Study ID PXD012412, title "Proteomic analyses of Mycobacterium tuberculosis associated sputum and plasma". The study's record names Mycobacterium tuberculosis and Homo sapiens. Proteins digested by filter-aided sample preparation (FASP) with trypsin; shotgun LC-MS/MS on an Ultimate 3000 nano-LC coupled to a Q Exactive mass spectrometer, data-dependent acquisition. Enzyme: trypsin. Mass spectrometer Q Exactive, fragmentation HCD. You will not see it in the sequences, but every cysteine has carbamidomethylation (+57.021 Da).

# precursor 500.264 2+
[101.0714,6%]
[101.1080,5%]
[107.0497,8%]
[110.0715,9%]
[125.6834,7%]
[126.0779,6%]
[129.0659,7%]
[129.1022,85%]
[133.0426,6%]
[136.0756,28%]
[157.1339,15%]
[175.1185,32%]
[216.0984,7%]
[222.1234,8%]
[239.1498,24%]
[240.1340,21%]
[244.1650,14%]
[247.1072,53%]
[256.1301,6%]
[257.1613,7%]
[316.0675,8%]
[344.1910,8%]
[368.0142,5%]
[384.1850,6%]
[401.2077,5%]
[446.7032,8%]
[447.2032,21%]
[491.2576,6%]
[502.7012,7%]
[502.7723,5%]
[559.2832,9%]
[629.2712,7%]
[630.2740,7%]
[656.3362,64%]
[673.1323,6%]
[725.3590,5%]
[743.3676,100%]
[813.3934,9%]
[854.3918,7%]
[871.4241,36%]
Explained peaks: y7 (743.3676), y6 (656.3362), y8 (871.4241), y1 (175.1185), b2-H2O (239.1498), b2-NH3 (240.1340), y5 (559.2832), b3 (344.1910), b2 (257.1613), y8-NH3 (854.3918), internal QS (216.0984), y3-NH3 (384.1850), imm(Q) (101.0714), internal SPA (256.1301), precursor-H2O 2+ (491.2576), a1 (101.1080), y7-H2O (725.3590)
Match: KQSPASPER
Estimated probability: 99%
Modifications: none
Theoretical neutral mass: 998.5145 Da
Matched intensity: 51%
Protein: Keratin, type I cytoskeletal 13 (KRT13, P13646)
Location: 142-150
Taxon: Homo sapiens
Termini: one end was not made by the enzyme
Order not fixed by the main ion series: A5-E8